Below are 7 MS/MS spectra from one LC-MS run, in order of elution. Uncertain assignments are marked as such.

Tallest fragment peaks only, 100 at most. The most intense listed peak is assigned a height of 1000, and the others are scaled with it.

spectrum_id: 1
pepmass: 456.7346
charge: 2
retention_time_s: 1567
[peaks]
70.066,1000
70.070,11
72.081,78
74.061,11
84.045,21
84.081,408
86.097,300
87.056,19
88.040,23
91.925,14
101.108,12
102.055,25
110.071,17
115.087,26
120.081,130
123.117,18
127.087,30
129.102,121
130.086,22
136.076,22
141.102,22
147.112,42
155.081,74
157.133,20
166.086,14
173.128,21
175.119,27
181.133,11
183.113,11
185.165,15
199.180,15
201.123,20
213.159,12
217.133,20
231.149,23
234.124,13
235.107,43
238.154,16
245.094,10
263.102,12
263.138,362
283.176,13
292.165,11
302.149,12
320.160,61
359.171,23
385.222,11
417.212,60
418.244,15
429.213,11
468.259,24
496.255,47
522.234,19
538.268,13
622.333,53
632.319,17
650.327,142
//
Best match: KYGFPGPF (prob. 98%)
Modifications: none | Calculated monoisotopic mass: 911.4541 Da | Precursor mass error: +0.6 ppm | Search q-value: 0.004
What each peak is: 70.066 P immonium, 84.081 K-NH3 immonium, 101.108 a(1), 120.081 F immonium, 127.087 internal-PG-CO, 136.076 Y immonium, 155.081 internal-PG, 166.086 y(1), 263.138 y(2), 292.165 b(2), 302.149 y(3)-H2O, 320.160 y(3), 359.171 internal-GFPG, 417.212 y(4), 468.259 a(4), 496.255 b(4), 622.333 a(6), 632.319 b(6)-H2O, 650.327 b(6)

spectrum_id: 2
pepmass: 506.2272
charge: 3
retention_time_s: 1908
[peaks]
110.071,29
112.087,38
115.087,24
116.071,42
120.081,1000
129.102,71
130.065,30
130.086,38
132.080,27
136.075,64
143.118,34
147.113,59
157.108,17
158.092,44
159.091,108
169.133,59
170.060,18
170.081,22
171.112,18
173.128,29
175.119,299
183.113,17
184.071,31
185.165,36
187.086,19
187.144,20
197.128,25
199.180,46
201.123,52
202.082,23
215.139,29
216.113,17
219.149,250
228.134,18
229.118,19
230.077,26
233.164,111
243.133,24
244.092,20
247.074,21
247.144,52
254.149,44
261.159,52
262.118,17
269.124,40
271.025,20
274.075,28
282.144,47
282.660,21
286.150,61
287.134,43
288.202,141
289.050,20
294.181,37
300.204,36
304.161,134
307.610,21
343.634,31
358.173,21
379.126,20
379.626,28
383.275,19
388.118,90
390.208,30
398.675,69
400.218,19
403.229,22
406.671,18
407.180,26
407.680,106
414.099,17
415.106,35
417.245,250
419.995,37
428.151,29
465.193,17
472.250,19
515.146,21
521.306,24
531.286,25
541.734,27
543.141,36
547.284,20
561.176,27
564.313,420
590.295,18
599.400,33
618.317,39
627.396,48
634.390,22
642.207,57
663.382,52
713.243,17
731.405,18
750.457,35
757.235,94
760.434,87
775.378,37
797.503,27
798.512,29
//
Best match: VFNEVDPVFLER with an iron(III) ion in place of three protons (+52.911 Da); the site is not settled (prob. 90%)
What each peak is: 112.087 R-NH3 immonium, 120.081 F immonium, 157.108 y(1)-H2O, 158.092 y(1)-NH3, 169.133 internal-PV-CO, 175.119 y(1), 197.128 internal-PV, 215.139 internal-LE-CO, 219.149 a(2), 233.164 internal-FL-CO, 243.133 internal-LE, 247.144 b(2), 261.159 internal-FL, 262.118 internal-FN, 282.660 y(4)++, 286.150 y(2)-H2O, 287.134 y(2)-NH3, 304.161 y(2), 400.218 y(3)-NH3, 417.245 y(3), 515.146 a(4), 543.141 b(4), 547.284 y(4)-NH3, 564.313 y(4), 642.207 b(5), 663.382 y(5), 757.235 b(6), 760.434 y(6)

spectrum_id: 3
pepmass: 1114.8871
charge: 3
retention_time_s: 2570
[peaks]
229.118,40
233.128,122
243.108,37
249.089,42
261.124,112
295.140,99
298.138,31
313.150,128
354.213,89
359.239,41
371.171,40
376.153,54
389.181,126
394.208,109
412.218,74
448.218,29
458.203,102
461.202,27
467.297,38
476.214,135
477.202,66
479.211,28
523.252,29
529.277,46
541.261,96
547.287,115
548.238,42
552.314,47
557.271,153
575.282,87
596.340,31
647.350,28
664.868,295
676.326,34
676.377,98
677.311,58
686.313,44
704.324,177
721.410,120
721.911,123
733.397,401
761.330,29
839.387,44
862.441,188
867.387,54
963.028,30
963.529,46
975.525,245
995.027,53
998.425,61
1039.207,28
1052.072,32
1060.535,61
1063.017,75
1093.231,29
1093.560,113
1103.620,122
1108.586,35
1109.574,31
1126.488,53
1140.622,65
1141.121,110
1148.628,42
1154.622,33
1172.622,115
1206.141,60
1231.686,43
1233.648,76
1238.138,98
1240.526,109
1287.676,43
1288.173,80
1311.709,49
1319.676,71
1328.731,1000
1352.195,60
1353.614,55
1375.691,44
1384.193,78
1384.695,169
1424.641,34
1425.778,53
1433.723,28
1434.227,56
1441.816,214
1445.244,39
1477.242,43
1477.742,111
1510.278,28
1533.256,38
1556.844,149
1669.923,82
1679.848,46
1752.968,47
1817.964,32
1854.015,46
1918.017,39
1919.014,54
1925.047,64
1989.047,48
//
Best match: YPQSVEYMGANIATM(+15.99)LDIPQKLEGPGYALR isolated at M+1 (prob. 98%)
Modifications: oxidation on M15 | Calculated monoisotopic mass: 3340.6472 Da | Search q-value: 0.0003
What each peak is: 229.118 internal-VE, 233.128 a(2), 243.108 internal-GAN, 249.089 internal-TM(+15.99), 261.124 b(2), 295.140 internal-PQS-H2O, 313.150 internal-PQS, 354.213 internal-PQK, 359.239 y(3), 371.171 b(3)-H2O, 376.153 internal-M(+15.99)LD, 389.181 b(3), 412.218 internal-PQSV, 448.218 a(4), 458.203 b(4)-H2O, 467.297 internal-IPQK, 476.214 b(4), 477.202 internal-TM(+15.99)LD, 479.211 internal-SVEY, 541.261 internal-PQSVE, 547.287 a(5), 552.314 y(10)++, 557.271 b(5)-H2O, 575.282 b(5), 596.340 internal-PQKLE, 664.868 y(12)++, 676.326 a(6), 676.377 y(6), 686.313 b(6)-H2O, 704.324 b(6), 721.410 y(13)++, 721.911 y(13)++ isotope, 733.397 y(7), 839.387 a(7), 862.441 y(8), 867.387 b(7), 963.028 y(18)-CH4SO++, 963.529 y(18)-CH4SO++ isotope, 975.525 y(9), 995.027 y(18)++, 998.425 b(8), 1103.620 y(10), 1108.586 y(20)++, 1126.488 b(10), 1140.622 y(22)-CH4SO++, 1141.121 y(22)-CH4SO++ isotope, 1172.622 y(22)++, 1206.141 y(23)-CH4SO++, 1231.686 y(11), 1238.138 y(23)++, 1240.526 b(11), 1287.676 y(24)-CH4SO++, 1288.173 y(24)-CH4SO++ isotope, 1311.709 y(12)-NH3, 1319.676 y(24)++, 1328.731 y(12), 1352.195 y(25)-CH4SO++, 1353.614 b(12), 1384.193 y(25)++, 1384.695 y(25)++ isotope, 1424.641 b(13), 1433.723 y(26)++, 1434.227 y(26)++ isotope, 1441.816 y(13), 1445.244 y(27)-CH4SO++, 1477.242 y(27)++, 1477.742 y(27)++ isotope, 1556.844 y(14), 1669.923 y(15), 1752.968 y(16)-CH4SO, 1854.015 y(17)-CH4SO, 1918.017 y(17), 1919.014 y(17) isotope, 1925.047 y(18)-CH4SO, 1989.047 y(18)

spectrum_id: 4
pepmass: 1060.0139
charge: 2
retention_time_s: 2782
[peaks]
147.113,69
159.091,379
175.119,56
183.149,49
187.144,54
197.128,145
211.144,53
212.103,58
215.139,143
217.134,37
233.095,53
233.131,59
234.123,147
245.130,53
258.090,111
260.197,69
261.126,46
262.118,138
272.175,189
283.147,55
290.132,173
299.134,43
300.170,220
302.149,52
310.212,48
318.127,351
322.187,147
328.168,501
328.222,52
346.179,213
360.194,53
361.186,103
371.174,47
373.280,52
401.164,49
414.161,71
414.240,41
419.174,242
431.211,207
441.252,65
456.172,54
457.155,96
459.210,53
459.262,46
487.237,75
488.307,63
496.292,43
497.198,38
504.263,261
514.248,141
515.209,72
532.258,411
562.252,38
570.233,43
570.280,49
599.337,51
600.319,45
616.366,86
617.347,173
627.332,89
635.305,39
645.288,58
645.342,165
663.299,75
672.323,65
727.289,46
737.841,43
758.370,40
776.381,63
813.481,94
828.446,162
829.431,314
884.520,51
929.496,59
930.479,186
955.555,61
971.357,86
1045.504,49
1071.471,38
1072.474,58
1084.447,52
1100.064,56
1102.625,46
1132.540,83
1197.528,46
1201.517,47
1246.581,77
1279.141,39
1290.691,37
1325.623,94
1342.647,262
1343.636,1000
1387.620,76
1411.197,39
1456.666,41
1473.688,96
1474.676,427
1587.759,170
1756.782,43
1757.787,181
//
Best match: LTMWIMPNSDTPDQ(+0.98)DLLK (prob. 95%)
Modifications: deamidation on Q14 | Calculated monoisotopic mass: 2118.0013 Da | Precursor mass error: +5.6 ppm | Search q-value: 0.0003
What each peak is: 147.113 y(1), 159.091 W immonium, 187.144 a(2), 197.128 b(2)-H2O, 212.103 internal-PN, 215.139 b(2), 233.095 internal-TM, 245.130 internal-IM, 260.197 y(2), 272.175 internal-WI-CO, 290.132 internal-MW-CO, 299.134 internal-PNS, 300.170 internal-WI, 318.127 internal-MW, 328.168 b(3)-H2O, 346.179 b(3), 373.280 y(3), 401.164 internal-SDTP, 414.161 internal-PNSD, 419.174 internal-TMW, 431.211 internal-MWI, 457.155 internal-PDQ(+0.98)D, 488.307 y(4), 504.263 a(4), 514.248 b(4)-H2O, 515.209 internal-PNSDT, 532.258 b(4), 562.252 internal-MWIM, 599.337 y(5)-H2O, 600.319 y(5)-NH3, 617.347 y(5), 627.332 b(5)-H2O, 645.342 b(5), 672.323 y(12)++, 737.841 y(13)++, 758.370 b(6)-H2O, 776.381 b(6), 829.431 y(7), 930.479 y(8), 1045.504 y(9), 1132.540 y(10), 1246.581 y(11), 1325.623 y(12)-H2O, 1343.636 y(12), 1456.666 y(13)-H2O, 1474.676 y(13), 1587.759 y(14)

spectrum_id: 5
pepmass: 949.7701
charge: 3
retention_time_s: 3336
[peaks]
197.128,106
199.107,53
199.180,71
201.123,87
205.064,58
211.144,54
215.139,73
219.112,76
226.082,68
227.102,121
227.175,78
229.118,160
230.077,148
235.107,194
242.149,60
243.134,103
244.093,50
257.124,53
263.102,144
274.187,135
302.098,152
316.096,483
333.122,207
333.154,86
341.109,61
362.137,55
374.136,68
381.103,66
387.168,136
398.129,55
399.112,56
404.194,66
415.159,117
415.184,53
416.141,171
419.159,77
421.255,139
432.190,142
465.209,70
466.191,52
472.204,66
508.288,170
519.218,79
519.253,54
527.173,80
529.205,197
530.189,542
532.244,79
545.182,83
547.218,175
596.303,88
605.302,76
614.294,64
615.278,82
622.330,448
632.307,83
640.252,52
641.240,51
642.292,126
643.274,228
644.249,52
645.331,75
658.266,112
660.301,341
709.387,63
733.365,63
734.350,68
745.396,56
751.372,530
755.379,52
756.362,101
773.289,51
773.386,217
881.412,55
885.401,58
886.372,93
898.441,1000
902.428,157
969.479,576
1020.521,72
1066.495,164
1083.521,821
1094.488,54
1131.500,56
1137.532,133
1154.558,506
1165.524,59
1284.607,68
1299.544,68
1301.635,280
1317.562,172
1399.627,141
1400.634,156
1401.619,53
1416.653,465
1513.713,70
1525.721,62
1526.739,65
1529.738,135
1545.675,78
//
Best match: QGM(+15.99)VDILENDGEIDFANAFENSFVR isolated at M+1 (prob. 99%)
Modifications: oxidation on M3 | Calculated monoisotopic mass: 2845.2865 Da | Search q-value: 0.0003
What each peak is: 199.180 internal-IL-CO, 201.123 internal-DI-CO, 205.064 internal-GM(+15.99), 215.139 internal-LE-CO, 219.112 internal-FA, 226.082 internal-EN-H2O, 227.175 internal-IL, 229.118 internal-DI, 230.077 internal-ND, 235.107 internal-SF, 243.134 internal-LE, 244.093 internal-EN, 257.124 internal-ANA, 263.102 internal-DF, 274.187 y(2), 302.098 internal-DGE, 316.096 b(3)-NH3, 333.122 b(3), 333.154 internal-FAN, 362.137 internal-M(+15.99)VD, 404.194 a(4), 415.184 internal-DGEI, 416.141 internal-ENDG, 419.159 internal-GM(+15.99)VD, 421.255 y(3), 432.190 b(4), 472.204 internal-LEND, 508.288 y(4), 529.205 b(5)-H2O, 530.189 b(5)-NH3, 547.218 b(5), 596.303 b(6)-CH4SO, 605.302 y(5)-NH3, 622.330 y(5), 632.307 a(6), 642.292 b(6)-H2O, 643.274 b(6)-NH3, 660.301 b(6), 709.387 b(7)-CH4SO, 733.365 y(6)-H2O, 734.350 y(6)-NH3, 751.372 y(6), 755.379 b(7)-H2O, 756.362 b(7)-NH3, 773.386 b(7), 881.412 y(7)-NH3, 885.401 b(8)-NH3, 898.441 y(7), 902.428 b(8), 969.479 y(8), 1066.495 y(9)-NH3, 1083.521 y(9), 1131.500 b(10), 1137.532 y(10)-NH3, 1154.558 y(10), 1284.607 y(11)-NH3, 1299.544 b(12)-H2O, 1301.635 y(11), 1317.562 b(12), 1399.627 y(12)-NH3, 1400.634 y(12)-NH3 isotope, 1416.653 y(12), 1529.738 y(13), 1545.675 b(14)

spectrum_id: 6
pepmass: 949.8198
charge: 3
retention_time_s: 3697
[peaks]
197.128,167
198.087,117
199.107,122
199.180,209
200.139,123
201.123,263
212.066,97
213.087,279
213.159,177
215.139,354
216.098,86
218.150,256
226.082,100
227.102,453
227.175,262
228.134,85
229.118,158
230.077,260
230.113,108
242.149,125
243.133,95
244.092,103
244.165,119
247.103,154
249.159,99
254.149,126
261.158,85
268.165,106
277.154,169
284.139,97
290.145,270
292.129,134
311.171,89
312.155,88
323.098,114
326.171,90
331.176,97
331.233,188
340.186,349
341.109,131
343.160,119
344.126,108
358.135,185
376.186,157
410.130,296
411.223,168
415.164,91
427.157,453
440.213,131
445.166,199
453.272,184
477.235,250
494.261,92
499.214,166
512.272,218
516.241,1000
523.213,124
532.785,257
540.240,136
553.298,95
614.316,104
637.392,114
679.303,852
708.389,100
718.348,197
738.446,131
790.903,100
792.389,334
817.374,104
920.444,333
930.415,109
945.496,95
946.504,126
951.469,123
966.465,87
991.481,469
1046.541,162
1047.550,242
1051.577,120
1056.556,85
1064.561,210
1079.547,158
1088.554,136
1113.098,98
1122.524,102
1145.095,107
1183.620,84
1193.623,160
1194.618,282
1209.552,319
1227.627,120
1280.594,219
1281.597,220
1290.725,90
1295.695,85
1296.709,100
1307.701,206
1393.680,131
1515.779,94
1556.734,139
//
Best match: ILPEIATPVEN(+0.98)LYLASMAQIYPEDR (prob. 50%); else ILPEIATPVENLYLASMAQIYPEDR isolated at M+1 (prob. 40%)
Either deamidation, or the instrument picked a heavier isotope.
What each peak is for the leading candidate: 199.180 a(2), 227.175 b(2), 290.145 y(2), 326.171 internal-PVE, 340.186 internal-LPE, 411.223 internal-PEIA, 453.272 b(4), 499.214 y(4)-NH3, 512.272 internal-PEIAT, 516.241 y(4), 637.392 b(6), 679.303 y(5), 738.446 b(7), 792.389 y(6), 920.444 y(7), 991.481 y(8), 1122.524 y(9), 1209.552 y(10), 1280.594 y(11), 1281.597 y(11) isotope, 1393.680 y(12), 1556.734 y(13)

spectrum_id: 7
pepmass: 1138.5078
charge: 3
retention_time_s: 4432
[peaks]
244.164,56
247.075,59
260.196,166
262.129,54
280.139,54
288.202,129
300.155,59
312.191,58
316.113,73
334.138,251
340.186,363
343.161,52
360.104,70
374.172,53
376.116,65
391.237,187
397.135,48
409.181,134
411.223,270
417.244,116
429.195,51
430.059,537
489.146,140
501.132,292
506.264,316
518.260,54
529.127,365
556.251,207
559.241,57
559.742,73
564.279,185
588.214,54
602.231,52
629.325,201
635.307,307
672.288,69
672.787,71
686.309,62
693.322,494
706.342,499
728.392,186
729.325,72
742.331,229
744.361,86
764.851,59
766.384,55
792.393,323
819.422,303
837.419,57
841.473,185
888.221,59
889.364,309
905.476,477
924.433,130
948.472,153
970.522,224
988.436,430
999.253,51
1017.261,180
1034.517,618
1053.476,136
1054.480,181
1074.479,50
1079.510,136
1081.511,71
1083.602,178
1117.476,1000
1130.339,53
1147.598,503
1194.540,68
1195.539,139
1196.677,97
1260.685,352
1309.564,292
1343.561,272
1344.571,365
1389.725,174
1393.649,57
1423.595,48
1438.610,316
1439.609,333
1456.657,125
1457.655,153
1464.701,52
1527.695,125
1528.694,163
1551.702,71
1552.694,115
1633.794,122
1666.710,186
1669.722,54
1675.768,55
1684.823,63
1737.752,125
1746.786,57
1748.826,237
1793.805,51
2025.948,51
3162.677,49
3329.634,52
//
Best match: HAAEFWM(+15.99)VEPEIAFADLEDDMELAEDMLK isolated at M+2 (prob. 99%)
Modifications: oxidation on M7 | Calculated monoisotopic mass: 3410.5033 Da | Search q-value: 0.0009
What each peak is: 260.196 y(2), 262.129 b(3)-H2O, 280.139 b(3), 300.155 internal-ADL, 316.113 internal-AED, 334.138 internal-FAD, 340.186 internal-PEI, 360.104 internal-EDD, 374.172 internal-MEL, 376.116 internal-DME, 391.237 y(3), 409.181 b(4), 411.223 internal-PEIA, 429.195 internal-ADLE, 506.264 y(4), 556.251 b(5), 559.241 b(9)++, 559.742 b(9)++ isotope, 629.325 internal-PEIAFA, 635.307 y(5), 672.288 b(11)++, 672.787 b(11)++ isotope, 706.342 y(6), 742.331 b(6), 819.422 y(7), 889.364 b(7), 924.433 b(8)-CH4SO, 948.472 y(8), 988.436 b(8), 1053.476 b(9)-CH4SO, 1054.480 b(9)-CH4SO isotope, 1079.510 y(9), 1117.476 b(9), 1194.540 y(10), 1195.539 y(10) isotope, 1309.564 y(11), 1343.561 b(11), 1344.571 b(23)-H2O++, 1438.610 y(12), 1439.609 y(12) isotope, 1456.657 b(12), 1457.655 b(12) isotope, 1527.695 b(13), 1528.694 b(13) isotope, 1551.702 y(13), 1552.694 y(13) isotope, 1666.710 y(14), 1737.752 y(15)

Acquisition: A cellulose-degrading, methane-producing microbial consortium (SEM1b) enriched from a biogas reactor was grown on spruce cellulose and sampled over its life cycle at eight time points in triplicate flasks. Metaproteomics, with metatranscriptomics and metabolomics, was used to estimate absolute protein and RNA levels and protein-to-RNA ratios per population over time. Sample details: organism: SEM1b microbial consortium (Ruminiclostridium thermocellum, Coprothermobacter proteolyticus, Methanothermobacter thermautotrophicus and others); material: cells from culture; medium: spruce cellulose medium; time: 18 h. enzyme=trypsin. Fragmentation: HCD; instrument: Q Exactive.